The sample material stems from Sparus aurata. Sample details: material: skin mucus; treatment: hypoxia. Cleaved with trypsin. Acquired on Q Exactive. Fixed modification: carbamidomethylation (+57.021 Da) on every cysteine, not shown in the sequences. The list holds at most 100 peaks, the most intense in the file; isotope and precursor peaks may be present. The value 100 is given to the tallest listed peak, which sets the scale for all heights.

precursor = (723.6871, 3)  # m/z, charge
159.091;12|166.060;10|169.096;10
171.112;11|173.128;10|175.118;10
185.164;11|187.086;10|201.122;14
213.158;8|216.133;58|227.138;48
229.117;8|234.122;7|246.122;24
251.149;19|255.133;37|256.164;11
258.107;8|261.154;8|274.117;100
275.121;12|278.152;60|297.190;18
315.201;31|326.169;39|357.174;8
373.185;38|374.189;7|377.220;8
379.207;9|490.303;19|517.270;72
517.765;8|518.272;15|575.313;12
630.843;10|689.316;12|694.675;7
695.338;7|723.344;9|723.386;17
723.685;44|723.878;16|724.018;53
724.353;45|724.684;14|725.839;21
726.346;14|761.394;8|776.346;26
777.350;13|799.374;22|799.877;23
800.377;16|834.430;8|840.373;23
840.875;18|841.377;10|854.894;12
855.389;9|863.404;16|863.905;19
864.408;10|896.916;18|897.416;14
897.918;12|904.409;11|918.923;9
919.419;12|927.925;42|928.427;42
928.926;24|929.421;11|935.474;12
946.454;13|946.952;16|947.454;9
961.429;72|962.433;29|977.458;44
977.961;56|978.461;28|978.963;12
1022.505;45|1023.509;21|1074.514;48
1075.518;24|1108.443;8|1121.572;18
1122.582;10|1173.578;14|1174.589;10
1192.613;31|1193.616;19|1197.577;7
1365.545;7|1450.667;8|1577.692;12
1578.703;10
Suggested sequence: SKVEQFGTEEDRASDLVMK [0.99]
Elemental formula: C91H149N25O34S; Precursor error: -1.1 ppm; Intensity explained: 46%; Bonds covered: 10 of 18; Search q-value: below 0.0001; From protein: UDP-glucose ceramide glucosyltransferase-like 1 (UGGT1, A0A671YMB6); Position in protein: 922-940; Species: Sparus aurata; Residues whose order the peaks leave open: G7-E10, D11-D15, M18-K19
Peak annotations: y2 (278.15), y3 (377.22), y4 (490.30), y9^2 (517.77), y13 (1450.67), y13^2 (725.84), y14^2 (799.37), y15^2 (863.40), y16^2 (927.93), y17^2 (977.46), y18^3 (694.68), b2 (216.13), b3 (315.20), b15^2 (840.37), b16^2 (896.92), b17^2 (946.45), y15-NH3^2 (854.89), y16-H2O^2 (918.92), y16-NH3^2 (919.42), b3-H2O (297.19), p^3 (723.69), internal-VEQ (357.17), p^3 iso1 (724.02), p^3 iso2 (724.35), p^3 iso3 (724.68), y13^2 iso1 (726.35), y14^2 iso1 (799.88), y14^2 iso2 (800.38), b15^2 iso1 (840.88), b15^2 iso2 (841.38), y15-NH3^2 iso1 (855.39), y15^2 iso1 (863.91), y15^2 iso2 (864.41), b16^2 iso1 (897.42), b16^2 iso2 (897.92), y16^2 iso1 (928.43), y16^2 iso2 (928.93), y16^2 iso3 (929.42), b17^2 iso1 (946.95), b17^2 iso2 (947.45), y17^2 iso1 (977.96), y17^2 iso2 (978.46), y17^2 iso3 (978.96)